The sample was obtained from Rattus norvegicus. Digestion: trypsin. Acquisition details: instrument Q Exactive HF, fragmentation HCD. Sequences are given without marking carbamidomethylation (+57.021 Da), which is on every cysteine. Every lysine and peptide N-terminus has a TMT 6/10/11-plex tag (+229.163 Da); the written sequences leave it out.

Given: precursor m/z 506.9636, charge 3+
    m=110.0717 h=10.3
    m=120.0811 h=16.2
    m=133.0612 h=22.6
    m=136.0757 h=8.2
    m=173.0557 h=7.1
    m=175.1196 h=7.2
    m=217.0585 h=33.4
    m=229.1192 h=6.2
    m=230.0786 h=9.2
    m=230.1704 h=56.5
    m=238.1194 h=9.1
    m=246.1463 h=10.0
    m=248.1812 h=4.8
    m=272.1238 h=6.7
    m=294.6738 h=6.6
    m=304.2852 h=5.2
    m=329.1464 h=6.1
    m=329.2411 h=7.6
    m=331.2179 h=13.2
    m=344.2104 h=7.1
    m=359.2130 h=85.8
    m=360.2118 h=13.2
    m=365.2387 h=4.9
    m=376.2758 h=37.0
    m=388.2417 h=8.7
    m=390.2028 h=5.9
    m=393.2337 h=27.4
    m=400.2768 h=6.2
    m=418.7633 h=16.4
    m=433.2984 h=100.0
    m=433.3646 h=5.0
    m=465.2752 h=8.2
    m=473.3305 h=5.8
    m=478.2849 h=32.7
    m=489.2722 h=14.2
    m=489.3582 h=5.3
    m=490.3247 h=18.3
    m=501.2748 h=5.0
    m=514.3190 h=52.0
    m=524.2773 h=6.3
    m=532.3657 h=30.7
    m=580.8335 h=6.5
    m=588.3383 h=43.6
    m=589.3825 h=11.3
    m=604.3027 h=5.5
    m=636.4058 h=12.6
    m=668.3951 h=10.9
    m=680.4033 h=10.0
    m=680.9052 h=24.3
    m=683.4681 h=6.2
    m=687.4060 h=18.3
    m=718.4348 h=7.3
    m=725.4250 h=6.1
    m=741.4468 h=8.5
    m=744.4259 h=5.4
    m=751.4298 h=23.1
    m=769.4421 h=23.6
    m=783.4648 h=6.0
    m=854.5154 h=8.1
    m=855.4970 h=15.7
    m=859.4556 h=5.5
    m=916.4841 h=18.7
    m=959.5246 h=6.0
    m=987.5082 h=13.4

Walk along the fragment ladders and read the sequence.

Since the precursor at m/z 506.9636 has charge 3+, its neutral mass is 1517.869 Da.

y series, reading in from the C-terminus, initial value water plus a proton (19.018):
y1 376.2758: +357.2580 = K(+229.16)
y2 433.2984: +57.0226 = G
y3 532.3657: +99.0673 = V
From the end of the y ladder to the whole peptide (MH+): 986.51 = an unresolved gap

b-ion ladder, read starting at the N-terminus, from a single proton (1.007):
b1 390.2028: +389.1955 = C(+57.02) with the terminal +229.16
b2 489.2722: +99.0694 = V
b3 588.3383: +99.0661 = V
b4 687.4060: +99.0677 = V
b5 744.4259: +57.0199 = G
b6 859.4556: +115.0297 = D
b7 916.4841: +57.0285 = G
b8 987.5082: +71.0241 = A
From the end of the b ladder to the whole peptide (MH+, less water): 513.36 = perhaps K(+229.16) + R (order unknown)

The peptide comes out as CVVVGDGAVGK, calculated mass 1517.864 Da.

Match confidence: almost certain
Assignments: 230.0786 is internal GDG, 230.1704 is tag ion, 272.1238 is internal VGD, 329.1464 is internal VGDG, 344.2104 is y9^3, 376.2758 is y1, 390.2028 is b1, 433.2984 is y2, 489.2722 is b2, 532.3657 is y3, 588.3383 is b3, 687.4060 is b4, 744.4259 is b5, 859.4556 is b6, 916.4841 is b7, 959.5246 is a8, 987.5082 is b8